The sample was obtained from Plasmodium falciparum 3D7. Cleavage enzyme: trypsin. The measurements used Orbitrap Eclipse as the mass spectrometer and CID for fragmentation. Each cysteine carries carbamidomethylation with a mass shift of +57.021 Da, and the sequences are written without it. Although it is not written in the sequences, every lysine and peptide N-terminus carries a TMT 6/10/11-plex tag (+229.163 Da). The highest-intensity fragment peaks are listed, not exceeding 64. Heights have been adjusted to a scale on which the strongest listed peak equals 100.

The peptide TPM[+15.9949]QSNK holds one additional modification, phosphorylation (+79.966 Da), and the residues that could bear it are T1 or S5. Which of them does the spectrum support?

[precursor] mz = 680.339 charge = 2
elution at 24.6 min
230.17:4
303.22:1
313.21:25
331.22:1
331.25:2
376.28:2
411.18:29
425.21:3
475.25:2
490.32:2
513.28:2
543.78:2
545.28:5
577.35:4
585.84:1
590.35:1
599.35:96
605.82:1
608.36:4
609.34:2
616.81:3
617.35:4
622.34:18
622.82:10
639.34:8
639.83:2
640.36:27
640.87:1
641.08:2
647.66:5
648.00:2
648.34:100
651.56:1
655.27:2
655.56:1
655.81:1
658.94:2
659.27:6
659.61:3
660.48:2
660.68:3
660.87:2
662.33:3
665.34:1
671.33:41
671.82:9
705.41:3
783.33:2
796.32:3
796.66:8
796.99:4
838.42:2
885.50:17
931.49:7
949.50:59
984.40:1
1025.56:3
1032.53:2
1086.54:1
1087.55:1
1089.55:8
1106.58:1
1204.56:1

T1 bears the modification, and the peptide is T[+79.9663]PM[+15.9949]QSNK. Putting the modification on T1 matches b1 at 411.18, y3 at 577.35 and y6 at 949.50; putting it on S5 does not.

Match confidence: confident
Peak assignments: 230.17: intact tag, 376.28: y1, 411.18: b1, 475.25: y6 2+, 490.32: y2, 577.35: y3, 648.34: parent-CH4SO 2+, 655.27: b3, 671.33: parent-H2O 2+, 671.82: parent-NH3 2+, 705.41: y4, 783.33: b4, 885.50: y6-CH4SO, 931.49: y6-H2O, 949.50: y6, 984.40: b6